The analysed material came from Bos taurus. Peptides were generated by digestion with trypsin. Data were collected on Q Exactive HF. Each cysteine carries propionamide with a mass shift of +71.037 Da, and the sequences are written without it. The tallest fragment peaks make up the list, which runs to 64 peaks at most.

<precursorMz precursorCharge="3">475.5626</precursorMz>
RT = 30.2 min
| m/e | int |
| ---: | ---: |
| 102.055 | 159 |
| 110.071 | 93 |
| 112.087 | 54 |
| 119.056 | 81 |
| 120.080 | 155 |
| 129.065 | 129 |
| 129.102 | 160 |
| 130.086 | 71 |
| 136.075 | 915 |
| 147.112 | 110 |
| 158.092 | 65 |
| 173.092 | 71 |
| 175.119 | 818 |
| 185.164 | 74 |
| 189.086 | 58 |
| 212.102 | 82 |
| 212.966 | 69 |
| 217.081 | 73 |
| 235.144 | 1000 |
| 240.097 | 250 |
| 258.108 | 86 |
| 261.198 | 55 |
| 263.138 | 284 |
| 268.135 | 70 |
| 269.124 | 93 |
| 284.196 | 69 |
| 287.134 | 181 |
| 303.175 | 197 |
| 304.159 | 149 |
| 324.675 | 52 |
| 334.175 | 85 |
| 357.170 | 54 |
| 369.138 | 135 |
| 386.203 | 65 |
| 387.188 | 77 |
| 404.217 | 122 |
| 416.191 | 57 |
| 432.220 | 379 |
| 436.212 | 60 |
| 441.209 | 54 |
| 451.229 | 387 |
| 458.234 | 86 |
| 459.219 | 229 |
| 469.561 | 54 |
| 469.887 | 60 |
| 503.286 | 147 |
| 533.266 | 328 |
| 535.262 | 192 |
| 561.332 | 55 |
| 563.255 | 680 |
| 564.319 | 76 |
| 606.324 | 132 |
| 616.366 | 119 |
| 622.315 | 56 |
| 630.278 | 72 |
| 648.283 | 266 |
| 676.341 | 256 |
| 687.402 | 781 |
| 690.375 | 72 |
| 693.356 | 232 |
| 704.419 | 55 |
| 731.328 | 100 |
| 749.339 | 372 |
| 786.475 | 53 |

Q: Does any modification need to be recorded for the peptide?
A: No modification to report.

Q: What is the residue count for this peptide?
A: 12 residues.

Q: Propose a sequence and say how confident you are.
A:
1) DRGSFITDTEQR [99%]

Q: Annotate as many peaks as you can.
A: {"y1": 175.119, "b5": 563.255, "y3": 432.220, "y6": 749.339, "y4": 533.266, "y5": 648.283, "b6": 676.341, "y2": 303.175, "a5": 535.262, "immonium E": 102.055, "immonium F": 120.080, "y6-H2O": 731.328, "y5-H2O": 630.278, "y1-NH3": 158.092, "precursor-NH3^3": 469.887, "b4": 416.191, "immonium R-NH3": 112.087, "precursor-H2O^3": 469.561}
Likely also present: YVALVQEK [z=2] - y1 147.112, b2 263.138, b3 334.175, y5 616.366, y6 687.402, y7 786.475